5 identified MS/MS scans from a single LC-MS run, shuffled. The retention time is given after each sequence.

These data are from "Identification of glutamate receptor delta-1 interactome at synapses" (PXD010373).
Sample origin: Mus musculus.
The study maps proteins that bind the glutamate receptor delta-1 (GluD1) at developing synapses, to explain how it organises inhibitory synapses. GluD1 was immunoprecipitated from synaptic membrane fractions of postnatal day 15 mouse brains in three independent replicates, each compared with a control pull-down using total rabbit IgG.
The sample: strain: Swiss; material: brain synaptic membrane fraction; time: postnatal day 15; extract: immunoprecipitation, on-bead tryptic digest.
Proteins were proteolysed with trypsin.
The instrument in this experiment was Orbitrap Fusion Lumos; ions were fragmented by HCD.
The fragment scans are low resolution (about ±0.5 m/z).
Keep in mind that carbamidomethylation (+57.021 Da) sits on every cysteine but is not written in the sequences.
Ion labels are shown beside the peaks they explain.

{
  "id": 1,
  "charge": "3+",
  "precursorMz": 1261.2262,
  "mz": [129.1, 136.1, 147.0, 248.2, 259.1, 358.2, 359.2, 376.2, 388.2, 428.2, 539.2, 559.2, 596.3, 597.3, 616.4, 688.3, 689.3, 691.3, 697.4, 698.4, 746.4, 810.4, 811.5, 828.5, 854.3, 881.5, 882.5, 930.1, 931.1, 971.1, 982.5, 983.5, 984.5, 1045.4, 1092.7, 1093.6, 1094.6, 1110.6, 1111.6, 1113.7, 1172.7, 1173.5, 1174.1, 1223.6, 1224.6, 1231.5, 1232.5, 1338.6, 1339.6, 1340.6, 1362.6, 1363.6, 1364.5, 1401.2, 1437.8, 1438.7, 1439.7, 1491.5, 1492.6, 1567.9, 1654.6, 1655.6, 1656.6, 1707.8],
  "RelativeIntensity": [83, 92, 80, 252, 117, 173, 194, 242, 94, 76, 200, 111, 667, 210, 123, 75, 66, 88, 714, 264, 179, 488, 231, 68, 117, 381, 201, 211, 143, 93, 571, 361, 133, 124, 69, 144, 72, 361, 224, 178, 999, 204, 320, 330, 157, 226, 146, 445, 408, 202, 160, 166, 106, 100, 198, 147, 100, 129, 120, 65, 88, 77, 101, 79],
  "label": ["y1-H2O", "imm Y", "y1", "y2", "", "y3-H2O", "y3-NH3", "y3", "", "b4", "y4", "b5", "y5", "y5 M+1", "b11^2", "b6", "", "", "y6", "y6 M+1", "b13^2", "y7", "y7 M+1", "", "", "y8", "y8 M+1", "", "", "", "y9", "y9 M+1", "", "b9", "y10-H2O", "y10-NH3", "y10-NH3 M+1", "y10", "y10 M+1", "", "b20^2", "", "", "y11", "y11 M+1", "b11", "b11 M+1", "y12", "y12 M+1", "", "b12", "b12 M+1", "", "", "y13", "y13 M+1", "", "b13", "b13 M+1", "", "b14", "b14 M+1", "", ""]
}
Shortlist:
1. KGELMENDQDAMEYSSEEEEVDLQTALTGYQTK	99%
Eluted at 82.8 min

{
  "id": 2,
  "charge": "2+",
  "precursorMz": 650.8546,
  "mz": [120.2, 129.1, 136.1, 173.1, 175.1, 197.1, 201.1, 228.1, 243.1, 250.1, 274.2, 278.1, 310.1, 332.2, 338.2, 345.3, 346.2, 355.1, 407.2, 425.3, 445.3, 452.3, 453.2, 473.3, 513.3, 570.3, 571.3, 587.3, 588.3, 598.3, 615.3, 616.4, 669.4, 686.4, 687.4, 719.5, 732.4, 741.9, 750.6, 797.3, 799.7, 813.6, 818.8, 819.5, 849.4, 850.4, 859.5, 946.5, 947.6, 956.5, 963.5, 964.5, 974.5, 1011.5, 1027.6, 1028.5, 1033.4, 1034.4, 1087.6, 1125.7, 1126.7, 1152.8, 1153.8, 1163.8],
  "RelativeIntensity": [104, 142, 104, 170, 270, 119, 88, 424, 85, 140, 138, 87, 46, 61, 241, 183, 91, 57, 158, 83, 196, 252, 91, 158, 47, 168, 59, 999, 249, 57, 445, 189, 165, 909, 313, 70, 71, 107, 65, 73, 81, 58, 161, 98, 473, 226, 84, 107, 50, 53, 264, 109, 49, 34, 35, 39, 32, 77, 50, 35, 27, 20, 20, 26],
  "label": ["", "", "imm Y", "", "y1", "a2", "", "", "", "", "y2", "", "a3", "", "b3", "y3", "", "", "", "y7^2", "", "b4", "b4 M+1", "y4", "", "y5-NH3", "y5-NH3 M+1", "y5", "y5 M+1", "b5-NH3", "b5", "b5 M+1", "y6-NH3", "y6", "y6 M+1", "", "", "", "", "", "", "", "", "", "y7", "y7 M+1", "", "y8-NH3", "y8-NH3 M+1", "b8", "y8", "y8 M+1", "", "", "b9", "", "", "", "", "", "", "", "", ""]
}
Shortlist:
1. [Gln->pyro-Glu]-QILNYVNQAVR	99%
Eluted at 88.0 min

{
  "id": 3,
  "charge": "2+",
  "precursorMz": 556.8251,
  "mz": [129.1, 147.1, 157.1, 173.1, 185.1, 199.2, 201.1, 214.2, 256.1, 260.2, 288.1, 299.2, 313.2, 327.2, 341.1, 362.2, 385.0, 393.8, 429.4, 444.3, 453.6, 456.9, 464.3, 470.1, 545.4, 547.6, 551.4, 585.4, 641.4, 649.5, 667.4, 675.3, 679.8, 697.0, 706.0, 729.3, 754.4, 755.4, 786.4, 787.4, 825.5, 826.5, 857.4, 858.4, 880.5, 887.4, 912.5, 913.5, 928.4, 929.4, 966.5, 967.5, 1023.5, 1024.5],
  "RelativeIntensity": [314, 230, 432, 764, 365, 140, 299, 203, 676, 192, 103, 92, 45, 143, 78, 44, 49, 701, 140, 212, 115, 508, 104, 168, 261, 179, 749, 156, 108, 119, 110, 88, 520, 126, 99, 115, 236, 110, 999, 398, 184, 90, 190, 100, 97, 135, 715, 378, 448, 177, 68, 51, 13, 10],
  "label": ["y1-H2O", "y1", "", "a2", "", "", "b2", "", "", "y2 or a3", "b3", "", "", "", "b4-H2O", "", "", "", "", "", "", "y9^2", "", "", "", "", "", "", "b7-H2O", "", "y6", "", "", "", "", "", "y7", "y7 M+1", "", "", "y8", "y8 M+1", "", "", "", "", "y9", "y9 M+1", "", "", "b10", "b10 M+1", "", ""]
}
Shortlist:
1. SISASGRPPLK	99%
Eluted at 20.9 min

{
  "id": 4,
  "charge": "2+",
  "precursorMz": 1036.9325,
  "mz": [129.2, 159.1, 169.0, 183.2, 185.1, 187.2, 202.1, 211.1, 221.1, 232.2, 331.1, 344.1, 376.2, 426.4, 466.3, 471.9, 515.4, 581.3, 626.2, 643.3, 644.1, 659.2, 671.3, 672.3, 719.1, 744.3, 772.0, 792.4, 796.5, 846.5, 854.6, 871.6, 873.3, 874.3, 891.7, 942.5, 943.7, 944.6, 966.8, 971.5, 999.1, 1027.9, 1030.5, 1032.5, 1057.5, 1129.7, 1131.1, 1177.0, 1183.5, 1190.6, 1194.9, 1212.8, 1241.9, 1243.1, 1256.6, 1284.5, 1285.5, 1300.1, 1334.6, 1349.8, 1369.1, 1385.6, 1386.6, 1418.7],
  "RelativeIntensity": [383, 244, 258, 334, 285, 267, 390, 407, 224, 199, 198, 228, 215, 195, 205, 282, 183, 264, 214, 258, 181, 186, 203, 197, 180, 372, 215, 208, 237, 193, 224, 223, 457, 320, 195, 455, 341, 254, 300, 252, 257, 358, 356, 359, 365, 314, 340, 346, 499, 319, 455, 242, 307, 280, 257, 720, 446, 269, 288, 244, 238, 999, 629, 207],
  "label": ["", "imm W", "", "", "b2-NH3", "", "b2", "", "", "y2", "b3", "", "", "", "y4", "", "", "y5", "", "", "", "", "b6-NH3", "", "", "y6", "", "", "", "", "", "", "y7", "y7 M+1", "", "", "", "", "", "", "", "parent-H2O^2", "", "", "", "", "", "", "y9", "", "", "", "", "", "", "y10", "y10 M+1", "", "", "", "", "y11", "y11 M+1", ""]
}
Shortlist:
1. SNENGWTTFYEYDSFGR	99%
Eluted at 82.0 min

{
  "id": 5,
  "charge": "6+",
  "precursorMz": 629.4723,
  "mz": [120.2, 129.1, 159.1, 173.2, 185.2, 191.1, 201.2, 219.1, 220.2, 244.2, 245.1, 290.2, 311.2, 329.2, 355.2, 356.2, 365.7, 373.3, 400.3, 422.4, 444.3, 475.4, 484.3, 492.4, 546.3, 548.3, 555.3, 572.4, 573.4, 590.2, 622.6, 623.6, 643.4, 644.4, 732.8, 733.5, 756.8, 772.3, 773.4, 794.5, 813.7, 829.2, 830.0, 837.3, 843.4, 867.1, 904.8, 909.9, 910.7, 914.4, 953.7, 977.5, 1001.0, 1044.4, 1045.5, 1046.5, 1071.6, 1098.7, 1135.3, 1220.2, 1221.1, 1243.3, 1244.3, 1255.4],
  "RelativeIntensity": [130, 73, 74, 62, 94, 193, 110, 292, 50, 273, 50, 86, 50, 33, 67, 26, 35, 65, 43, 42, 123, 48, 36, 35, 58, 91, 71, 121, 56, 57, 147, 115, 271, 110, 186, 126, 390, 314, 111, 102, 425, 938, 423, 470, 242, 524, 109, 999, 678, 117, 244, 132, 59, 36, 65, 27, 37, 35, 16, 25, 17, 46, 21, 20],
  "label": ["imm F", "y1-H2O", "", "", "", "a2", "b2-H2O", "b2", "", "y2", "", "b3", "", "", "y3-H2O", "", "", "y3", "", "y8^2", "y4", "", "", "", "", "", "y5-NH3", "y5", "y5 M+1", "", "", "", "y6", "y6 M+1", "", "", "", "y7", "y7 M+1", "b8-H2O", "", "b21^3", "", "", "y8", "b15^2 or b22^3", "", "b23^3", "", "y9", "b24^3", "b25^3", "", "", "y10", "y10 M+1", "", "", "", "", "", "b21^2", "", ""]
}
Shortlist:
1. FAAPAQPEEERRPRPHDEELEIEMAAEAQAEPK	99%
Eluted at 49.7 min